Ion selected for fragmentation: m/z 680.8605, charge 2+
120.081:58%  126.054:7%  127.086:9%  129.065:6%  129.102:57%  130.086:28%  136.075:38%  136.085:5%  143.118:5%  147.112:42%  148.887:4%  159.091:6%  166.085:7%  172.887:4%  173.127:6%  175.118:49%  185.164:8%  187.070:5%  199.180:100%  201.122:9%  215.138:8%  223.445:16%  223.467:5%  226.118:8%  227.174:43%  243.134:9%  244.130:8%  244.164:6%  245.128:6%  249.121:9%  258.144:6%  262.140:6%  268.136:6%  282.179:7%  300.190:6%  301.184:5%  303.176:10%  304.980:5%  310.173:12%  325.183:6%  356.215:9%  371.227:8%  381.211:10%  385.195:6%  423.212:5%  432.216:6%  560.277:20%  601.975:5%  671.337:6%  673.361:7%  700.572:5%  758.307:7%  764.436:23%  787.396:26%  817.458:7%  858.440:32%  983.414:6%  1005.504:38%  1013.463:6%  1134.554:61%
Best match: IIEFANIQEQR
Estimated confidence: 99%
Modifications: none
Formula: C60H97N17O19
Theoretical neutral mass: 1359.7147 Da
Mass error: -6.0 ppm
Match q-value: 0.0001
Protein match: Meiosis-specific nuclear structural protein 1 (Mns1, Q61884)
Position in protein: 270-280
Neutral mass: 1359.706 Da
Stretches of unproven order: none
Peak labels:
y1 +R: 175.118
y2 +Q: 303.176
y3 +E: 432.216
y4 +Q: 560.277
y5 +I: 673.361
y6 +N: 787.396
y7 +A: 858.440
y8 +F: 1005.504
y9 +E: 1134.554
b2 +II: 227.174
b3 +E: 356.215
y6-H2O++: 385.195
b6-NH3: 671.337
a2: 199.180
internal IE-CO: 215.138
internal IE: 243.134
immonium F: 120.081

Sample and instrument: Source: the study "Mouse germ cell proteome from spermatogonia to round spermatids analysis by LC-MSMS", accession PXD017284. The biological source of the sample is Mus musculus. Sample details: material: male germ cells; fraction: fraction 2. Protein digestion was performed with trypsin. Spectra were acquired by HCD fragmentation; the instrument was Q Exactive HF.